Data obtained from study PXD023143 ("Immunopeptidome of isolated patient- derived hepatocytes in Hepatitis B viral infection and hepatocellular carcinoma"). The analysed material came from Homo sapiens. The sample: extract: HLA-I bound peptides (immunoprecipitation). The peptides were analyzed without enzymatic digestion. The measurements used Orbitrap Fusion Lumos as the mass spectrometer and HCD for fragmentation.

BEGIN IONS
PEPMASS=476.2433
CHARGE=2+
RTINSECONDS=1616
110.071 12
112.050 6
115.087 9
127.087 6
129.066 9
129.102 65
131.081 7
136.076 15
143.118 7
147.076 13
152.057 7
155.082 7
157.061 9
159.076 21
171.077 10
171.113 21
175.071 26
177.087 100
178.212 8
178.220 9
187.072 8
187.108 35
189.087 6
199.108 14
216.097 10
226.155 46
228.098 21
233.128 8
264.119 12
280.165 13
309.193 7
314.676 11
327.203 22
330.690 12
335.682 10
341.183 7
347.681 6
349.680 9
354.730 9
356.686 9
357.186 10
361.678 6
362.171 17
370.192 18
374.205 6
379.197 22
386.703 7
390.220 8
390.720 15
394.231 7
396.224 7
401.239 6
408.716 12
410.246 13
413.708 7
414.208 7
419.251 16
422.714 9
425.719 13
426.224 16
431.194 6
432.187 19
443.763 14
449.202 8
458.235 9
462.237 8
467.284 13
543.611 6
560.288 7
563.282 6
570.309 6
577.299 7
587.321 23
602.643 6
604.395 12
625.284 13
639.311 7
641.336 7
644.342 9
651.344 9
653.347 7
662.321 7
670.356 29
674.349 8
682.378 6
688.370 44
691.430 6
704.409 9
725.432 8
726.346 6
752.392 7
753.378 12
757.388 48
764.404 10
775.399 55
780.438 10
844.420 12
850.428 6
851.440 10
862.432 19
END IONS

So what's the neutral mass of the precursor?
950.472 Da, from (m/z − 1.00728) × 2.

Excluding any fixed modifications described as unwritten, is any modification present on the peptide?
Negative.

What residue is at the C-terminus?
The residue is alanine (A).

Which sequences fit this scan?
TPKPYTSSA [99%]

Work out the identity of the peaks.
136.08  imm Y
159.08  y(2)-H2O
171.11  a(2)
177.09  y(2)
199.11  b(2)
264.12  y(3)
309.19  b(3)-H2O
327.20  b(3)
335.68  b(6)-H2O^2+
362.17  int PYT
379.20  b(7)-H2O^2+
422.71  b(8)-H2O^2+
425.72  y(8)^2+
449.20  int PYTS
587.32  b(5)
625.28  y(6)
670.36  b(6)-H2O
674.35  int PKPYTS
688.37  b(6)
753.38  y(7)
757.39  b(7)-H2O
775.40  b(7)
844.42  b(8)-H2O
850.43  y(8)
862.43  b(8)

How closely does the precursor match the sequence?
The calculated m/z equals 476.2427; accordingly, the error equals +1.2 ppm.

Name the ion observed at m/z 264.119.
At m/z 264.119: y(3), corresponding to the last 3 residues (SSA), charge 1+.

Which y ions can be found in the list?
y2, y3, y6, y7 and y8.

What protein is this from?
Tight junction protein 1 (TJP1, Q07157), residues 1528 to 1536.